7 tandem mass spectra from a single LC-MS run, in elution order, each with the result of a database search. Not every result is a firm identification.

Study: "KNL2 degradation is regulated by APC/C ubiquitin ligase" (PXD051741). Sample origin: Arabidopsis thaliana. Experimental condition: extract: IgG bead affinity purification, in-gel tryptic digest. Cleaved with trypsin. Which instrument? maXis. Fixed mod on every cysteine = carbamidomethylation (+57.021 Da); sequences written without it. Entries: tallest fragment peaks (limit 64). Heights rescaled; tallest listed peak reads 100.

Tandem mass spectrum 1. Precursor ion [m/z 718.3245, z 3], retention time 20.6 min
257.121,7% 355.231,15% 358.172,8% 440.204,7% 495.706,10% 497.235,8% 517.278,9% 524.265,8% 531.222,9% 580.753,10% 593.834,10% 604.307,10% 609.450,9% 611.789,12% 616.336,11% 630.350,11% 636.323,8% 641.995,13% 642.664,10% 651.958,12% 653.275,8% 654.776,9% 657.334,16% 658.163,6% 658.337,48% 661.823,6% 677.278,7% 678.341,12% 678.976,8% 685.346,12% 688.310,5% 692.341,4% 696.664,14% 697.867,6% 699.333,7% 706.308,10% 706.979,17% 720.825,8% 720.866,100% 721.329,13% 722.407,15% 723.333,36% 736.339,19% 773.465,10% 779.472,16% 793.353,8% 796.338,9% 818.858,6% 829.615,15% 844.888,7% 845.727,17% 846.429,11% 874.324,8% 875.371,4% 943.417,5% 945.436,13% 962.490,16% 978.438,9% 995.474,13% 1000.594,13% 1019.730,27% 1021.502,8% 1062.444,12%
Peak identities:
- y4, 517.278
- y5, 630.350
- y7, 846.429
- y8^2, 497.235
- y17^3, 651.958
- b8, 875.371
- b9^2, 495.706
- b10^2, 531.222
- b11^2, 580.753
- b15^2, 818.858
Rank 1: AQHESQHGDAVM[Oxidation]ESIVNER (0.90)

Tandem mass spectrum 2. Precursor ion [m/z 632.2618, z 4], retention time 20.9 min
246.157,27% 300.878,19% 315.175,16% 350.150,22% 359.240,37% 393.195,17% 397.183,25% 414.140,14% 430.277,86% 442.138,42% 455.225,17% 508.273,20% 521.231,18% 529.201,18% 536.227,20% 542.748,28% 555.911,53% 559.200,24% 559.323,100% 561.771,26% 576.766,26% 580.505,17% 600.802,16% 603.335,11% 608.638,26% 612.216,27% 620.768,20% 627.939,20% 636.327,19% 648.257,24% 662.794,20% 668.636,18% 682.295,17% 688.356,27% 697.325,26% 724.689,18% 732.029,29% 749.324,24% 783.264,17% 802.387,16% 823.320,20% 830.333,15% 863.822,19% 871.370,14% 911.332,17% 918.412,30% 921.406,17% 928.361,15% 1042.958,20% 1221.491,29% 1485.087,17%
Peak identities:
- y2, 246.157
- y3, 359.240
- y4, 430.277
- y5, 559.323
- y6, 688.356
- y8, 918.412
- y18^2, 1042.958
- b3, 442.138
- b6, 783.264
- b10^2, 612.216
- y7-H2O^2, 393.195
- y16-NH3^2, 921.406
- b15-NH3^2, 911.332
- a3, 414.140
Rank 1: [Acetyl]-M[Oxidation]DHPEDESHSEKQDDEEALAR (0.90)

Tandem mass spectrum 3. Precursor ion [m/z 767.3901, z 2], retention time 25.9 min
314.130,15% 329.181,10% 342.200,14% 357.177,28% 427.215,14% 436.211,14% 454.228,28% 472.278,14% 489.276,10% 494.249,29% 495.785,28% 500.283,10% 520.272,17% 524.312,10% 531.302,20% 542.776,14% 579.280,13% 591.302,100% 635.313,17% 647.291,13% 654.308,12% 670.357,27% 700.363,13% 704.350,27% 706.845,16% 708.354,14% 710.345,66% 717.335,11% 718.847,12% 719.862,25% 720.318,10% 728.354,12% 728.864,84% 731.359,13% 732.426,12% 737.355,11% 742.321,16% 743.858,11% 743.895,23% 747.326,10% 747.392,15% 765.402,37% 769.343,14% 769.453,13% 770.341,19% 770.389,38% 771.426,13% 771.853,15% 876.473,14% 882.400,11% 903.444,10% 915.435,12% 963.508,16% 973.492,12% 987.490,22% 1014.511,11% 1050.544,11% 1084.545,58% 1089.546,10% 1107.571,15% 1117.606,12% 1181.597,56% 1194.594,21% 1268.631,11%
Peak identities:
- y5, 520.272
- y7, 732.426
- y9, 876.473
- y10, 963.508
- y11, 1050.544
- y12, 1107.571
- y13, 1194.594
- b4, 427.215
- b10, 915.435
- b11, 1014.511
- y8-H2O, 771.426
- y12-H2O, 1089.546
Rank 1: LPESGSSSGLVATNSK (0.90)

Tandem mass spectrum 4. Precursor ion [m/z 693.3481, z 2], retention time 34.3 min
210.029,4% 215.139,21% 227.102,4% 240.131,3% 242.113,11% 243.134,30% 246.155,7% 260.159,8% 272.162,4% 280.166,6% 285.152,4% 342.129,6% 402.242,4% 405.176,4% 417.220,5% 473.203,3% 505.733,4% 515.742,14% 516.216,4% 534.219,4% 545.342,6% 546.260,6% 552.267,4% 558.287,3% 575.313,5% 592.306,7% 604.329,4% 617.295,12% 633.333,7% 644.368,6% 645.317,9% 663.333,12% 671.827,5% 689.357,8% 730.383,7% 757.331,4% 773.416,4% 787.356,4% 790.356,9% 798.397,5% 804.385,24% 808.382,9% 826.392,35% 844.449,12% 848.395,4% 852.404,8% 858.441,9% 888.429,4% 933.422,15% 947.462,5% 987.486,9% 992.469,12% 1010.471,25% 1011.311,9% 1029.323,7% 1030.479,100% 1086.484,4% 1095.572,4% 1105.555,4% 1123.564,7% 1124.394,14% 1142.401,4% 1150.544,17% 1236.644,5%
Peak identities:
- y2, 246.155
- y5, 575.313
- y6, 689.357
- y7, 804.385
- y8, 933.422
- y9, 1030.479
- y9^2, 515.742
- b2, 243.134
- y5-NH3, 558.287
- y7-NH3, 787.356
- a2, 215.139
- internal PED, 342.129
Rank 1: ELLPEDNTVEAR (0.99)

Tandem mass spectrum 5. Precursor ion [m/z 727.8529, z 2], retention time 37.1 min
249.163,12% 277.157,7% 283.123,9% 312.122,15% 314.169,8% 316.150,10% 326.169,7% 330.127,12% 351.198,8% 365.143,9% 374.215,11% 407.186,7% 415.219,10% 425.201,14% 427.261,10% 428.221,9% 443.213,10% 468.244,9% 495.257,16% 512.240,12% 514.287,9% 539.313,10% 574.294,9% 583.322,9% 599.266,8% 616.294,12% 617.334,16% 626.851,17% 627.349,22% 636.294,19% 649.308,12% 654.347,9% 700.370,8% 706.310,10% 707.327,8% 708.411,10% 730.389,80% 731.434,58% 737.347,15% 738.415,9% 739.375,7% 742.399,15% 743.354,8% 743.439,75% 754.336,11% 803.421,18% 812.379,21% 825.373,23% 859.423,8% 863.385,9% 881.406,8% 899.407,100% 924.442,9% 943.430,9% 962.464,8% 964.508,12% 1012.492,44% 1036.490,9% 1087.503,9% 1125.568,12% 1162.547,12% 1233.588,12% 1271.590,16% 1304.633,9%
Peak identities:
- y3, 351.198
- y5, 495.257
- y8, 812.379
- y9, 899.407
- y10, 1012.492
- y11, 1125.568
- b3, 330.127
- b4, 443.213
- y2-NH3, 277.157
- y7-H2O, 707.327
- y9-H2O, 881.406
- b3-H2O, 312.122
- b4-H2O, 425.201
- a4, 415.219
- internal AEL, 314.169
Rank 1: EAELLSSTEGSGFK (0.90)

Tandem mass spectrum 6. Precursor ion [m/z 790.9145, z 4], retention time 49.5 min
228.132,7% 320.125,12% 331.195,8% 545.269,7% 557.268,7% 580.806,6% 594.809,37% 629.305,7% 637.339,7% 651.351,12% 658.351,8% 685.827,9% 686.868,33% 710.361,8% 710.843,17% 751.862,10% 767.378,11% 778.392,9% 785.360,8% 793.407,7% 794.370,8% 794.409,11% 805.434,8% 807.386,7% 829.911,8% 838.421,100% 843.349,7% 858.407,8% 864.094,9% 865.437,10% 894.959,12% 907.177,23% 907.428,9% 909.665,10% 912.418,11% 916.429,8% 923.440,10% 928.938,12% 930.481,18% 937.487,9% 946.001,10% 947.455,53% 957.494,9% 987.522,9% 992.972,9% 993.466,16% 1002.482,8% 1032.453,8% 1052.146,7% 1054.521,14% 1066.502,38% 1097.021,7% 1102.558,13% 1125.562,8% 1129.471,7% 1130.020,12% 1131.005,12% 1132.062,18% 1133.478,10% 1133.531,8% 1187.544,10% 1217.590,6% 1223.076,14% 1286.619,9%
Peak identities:
- y3, 331.195
- y7, 710.361
- y8, 767.378
- y10, 937.487
- y17^2, 838.421
- y18^2, 894.959
- y19^2, 930.481
- y20^3, 658.351
- b11^2, 545.269
- b12^2, 594.809
- b13^2, 651.351
- b14^2, 686.868
- y17-NH3^2, 829.911
- b9-H2O, 957.494
- internal AVG, 228.132
Rank 1: NQIRPDGPPGGVLALPEDGNLLAVGGHANPSK (0.90)

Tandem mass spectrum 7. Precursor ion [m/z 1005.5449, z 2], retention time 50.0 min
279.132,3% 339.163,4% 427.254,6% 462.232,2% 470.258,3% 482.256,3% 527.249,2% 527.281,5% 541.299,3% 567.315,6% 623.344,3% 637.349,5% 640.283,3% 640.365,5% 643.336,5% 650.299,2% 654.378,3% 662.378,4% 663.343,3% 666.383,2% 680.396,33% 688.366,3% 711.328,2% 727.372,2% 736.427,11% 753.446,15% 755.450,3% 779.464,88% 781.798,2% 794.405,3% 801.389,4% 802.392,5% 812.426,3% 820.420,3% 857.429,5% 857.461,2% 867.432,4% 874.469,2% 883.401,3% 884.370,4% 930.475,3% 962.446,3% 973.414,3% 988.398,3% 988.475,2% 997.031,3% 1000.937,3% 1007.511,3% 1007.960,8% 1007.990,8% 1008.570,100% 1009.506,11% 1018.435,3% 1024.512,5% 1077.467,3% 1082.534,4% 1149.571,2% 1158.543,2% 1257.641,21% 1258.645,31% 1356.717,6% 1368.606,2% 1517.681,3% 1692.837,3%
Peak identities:
- y13, 1257.641
- y14, 1356.717
- b4, 427.254
- b5, 541.299
- b6, 654.378
- b7, 753.446
- y6-NH3, 643.336
- b6-NH3, 637.349
- b7-NH3, 736.427
- parent-NH3^2, 997.031
- y13 13C, 1258.645
Rank 1: LIAENLVPDGGISAAQVTNK (0.60) / another sequence or form (0.40)